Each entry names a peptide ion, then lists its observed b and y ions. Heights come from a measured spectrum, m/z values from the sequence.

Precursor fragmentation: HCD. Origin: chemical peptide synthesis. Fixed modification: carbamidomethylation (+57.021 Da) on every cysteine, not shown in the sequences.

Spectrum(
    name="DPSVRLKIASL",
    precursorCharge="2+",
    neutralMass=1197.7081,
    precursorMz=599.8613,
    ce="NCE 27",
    masses=np.array([132.102,213.087,219.134,290.171,403.255,455.279,490.798,493.821,534.314,542.348,668.373,796.468,800.535,909.552,980.589,986.636]),
    heights=np.array([4,1,6,2,1,3,6,1,5,100,1,4,1,3,3,1]),
    annotation=["y1","b2","y2","y3","y4","b8++","b9++","y9++","b10++","y10++","b6","b7","y7","b8","b9","y9"]
)

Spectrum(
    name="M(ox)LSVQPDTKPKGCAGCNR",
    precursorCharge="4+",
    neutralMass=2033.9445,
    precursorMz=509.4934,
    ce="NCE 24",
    masses=np.array([175.119,261.127,348.159,416.869,447.227,449.193,455.212,487.563,506.214,508.758,510.229,530.249,557.284,563.272,574.277,575.286,577.251,582.937,592.282,624.800,629.977,682.314,730.840,787.365,794.303,794.870,1019.451]),
    heights=np.array([1,15,3,22,2,1,1,43,3,17,37,7,1,11,2,4,1,1,100,7,17,3,46,3,1,5,1]),
    annotation=["y1","b2","b3","y11+++","b4","y3","y12+++","y13+++","y4","b9++","y9++","y14+++","b10++","y15+++","y10++","b5","y5","b16+++","y16+++","y11++","y17+++","y12++","y13++","b7","y7","y14++","y9"]
)

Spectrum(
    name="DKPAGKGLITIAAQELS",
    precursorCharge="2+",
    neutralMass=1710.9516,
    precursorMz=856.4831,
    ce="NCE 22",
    masses=np.array([106.050,219.134,244.129,348.177,412.219,476.235,547.272,547.832,583.351,597.336,618.309,618.869,682.898,731.393,734.922,747.420,767.441,798.970,803.962,832.441,880.525,945.525,981.573,1094.657,1115.631,1165.694,1236.731,1364.790,1468.837]),
    heights=np.array([1,2,5,4,2,7,5,1,2,3,8,4,20,3,21,88,4,10,100,5,13,2,3,12,1,9,7,4,1]),
    annotation=["y1","y2","b2","y3","b4","y4","y5","b11++","b12++","b6","y6","b13++","b14++","y7","y15++","b15++","b8","y16++","b16++","y8","b9","y9","b10","b11","y11","b12","b13","b14","y15"]
)

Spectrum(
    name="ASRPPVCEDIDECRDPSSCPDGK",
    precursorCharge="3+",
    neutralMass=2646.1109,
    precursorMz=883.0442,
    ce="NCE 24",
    masses=np.array([147.113,204.134,315.178,416.214,576.245,639.764,704.285,818.341,847.361,900.886,992.928,1012.452,1036.444,1116.459,1166.978,1222.499,1240.563,1251.010]),
    heights=np.array([5,48,18,25,7,15,26,32,48,100,7,13,9,30,19,59,12,10]),
    annotation=["y1","y2","b3","y4","y5","y11++","y12++","y14++","y8","b15++","b17++","b9","b18++","b19++","y20++","b21++","b11","b22++"]
)

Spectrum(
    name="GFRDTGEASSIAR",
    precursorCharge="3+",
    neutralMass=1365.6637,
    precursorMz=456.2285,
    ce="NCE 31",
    masses=np.array([175.119,180.124,223.640,246.156,267.156,289.140,317.651,359.240,361.198,382.172,417.691,446.272,461.207,476.225,533.304,577.273,581.794,604.341,634.294,733.384,763.337,790.405,834.374,921.406]),
    heights=np.array([19,1,2,32,4,1,2,37,4,8,4,77,2,8,100,19,3,50,36,3,78,2,20,2]),
    annotation=["y1","y3++","y4++","y2","y5++","b5++","b6++","y3","b3","b7++","b8++","y4","b9++","b4","y5","b5","y11++","y6","b6","y7","b7","y8","b8","b9"]
)

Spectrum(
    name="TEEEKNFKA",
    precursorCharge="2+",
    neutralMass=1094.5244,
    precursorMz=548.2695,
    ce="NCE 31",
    masses=np.array([218.150,231.098,360.140,433.224,479.261,497.746,607.356,731.321,736.399,865.441,878.389]),
    heights=np.array([30,100,9,8,23,12,19,12,29,69,17]),
    annotation=["y2","b2","b3","y7++","y4","y8++","y5","b6","y6","y7","b7"]
)

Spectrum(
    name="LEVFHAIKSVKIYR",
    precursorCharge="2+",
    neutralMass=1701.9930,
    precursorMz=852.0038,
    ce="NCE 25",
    masses=np.array([175.119,243.134,338.182,342.202,451.266,579.361,607.872,626.330,678.430,681.406,683.416,697.367,730.940,765.462,795.462,810.451,893.557,938.546,1006.641,1077.678,1124.646,1214.737,1361.805,1528.889]),
    heights=np.array([23,28,7,25,8,15,81,41,7,79,5,54,100,49,9,40,68,14,65,88,7,40,11,6]),
    annotation=["y1","b2","y2","b3","y3","y4","y10++","b5","y5","y11++","b12++","b6","y12++","y6","y13++","b7","y7","b8","y8","y9","b10","y10","y11","b13"]
)